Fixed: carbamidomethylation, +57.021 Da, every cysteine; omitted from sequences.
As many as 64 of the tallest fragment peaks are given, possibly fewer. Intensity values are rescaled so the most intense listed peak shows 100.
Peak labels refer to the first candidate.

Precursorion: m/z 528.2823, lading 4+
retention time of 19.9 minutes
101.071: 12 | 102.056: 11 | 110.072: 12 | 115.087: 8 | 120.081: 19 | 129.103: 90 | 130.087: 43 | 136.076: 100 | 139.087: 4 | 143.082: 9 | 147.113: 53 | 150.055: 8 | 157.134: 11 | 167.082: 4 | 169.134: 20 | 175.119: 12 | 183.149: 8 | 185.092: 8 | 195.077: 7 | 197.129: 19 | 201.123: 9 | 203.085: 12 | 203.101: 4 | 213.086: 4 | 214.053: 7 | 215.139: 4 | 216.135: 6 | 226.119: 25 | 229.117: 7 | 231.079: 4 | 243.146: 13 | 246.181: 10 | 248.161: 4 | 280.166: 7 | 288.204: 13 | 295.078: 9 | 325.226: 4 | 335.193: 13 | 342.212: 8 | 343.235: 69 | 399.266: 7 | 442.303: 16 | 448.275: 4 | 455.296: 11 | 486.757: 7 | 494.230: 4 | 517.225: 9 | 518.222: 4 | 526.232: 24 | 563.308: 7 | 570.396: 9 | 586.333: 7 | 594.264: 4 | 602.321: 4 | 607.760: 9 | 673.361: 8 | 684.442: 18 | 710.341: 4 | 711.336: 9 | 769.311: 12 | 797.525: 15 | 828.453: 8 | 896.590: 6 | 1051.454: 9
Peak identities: 147.11 y_1 +K, 246.18 y_2 +V, 343.24 y_3 +P, 442.30 y_4 +V, 570.40 y_5 +K, 684.44 y_6 +N, 797.53 y_7 +L, 399.27 y_7 2+, 896.59 y_8 +V, 295.08 b_2 +M[Oxidation]M[Oxidation], 1051.45 b_10, 526.23 b_10 2+, 607.76 b_11 2+ +Y, 129.10 y_1-H2O, 130.09 y_1-NH3, 325.23 y_3-H2O, 231.08 b_2-CH4SO, 517.23 b_10-H2O 2+, 169.13 internal VP-CO, 197.13 internal VP, 216.14 internal SK, 226.12 internal PQ, 243.15 internal NK, 342.21 internal NKV, 455.30 internal VLNK, 101.07 Imm-Q, 136.08 Imm-Y
Candidate: M[Oxidation]M[Oxidation]SKPQTSGAYVLNKVPVK
Estimated probability: 0.99
Alternatives: nothing close
PTMs: oxidation on M1 and oxidation on M2
Calculated mass: 2109.0962 Da
Error: +1.8 ppm
Explained intensity: 68%
Source protein: RNA-binding protein 27 (RBM27, Q9P2N5)
Position in protein: 731-749
Taxon: Homo sapiens
Neutral mass: 2109.100 Da
Order taken from the database: S3-A10

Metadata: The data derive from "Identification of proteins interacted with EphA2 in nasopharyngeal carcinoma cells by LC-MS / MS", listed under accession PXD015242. organism=Homo sapiens. Sample details: strain: 5-8F nasopharyngeal carcinoma cell line; material: cell lysate; health: nasopharyngeal carcinoma; extract: anti-EphA2 co-immunoprecipitate, SDS-PAGE in-gel tryptic digest. Digested with trypsin. Instrument used: Q Exactive. Fragmentation used: HCD.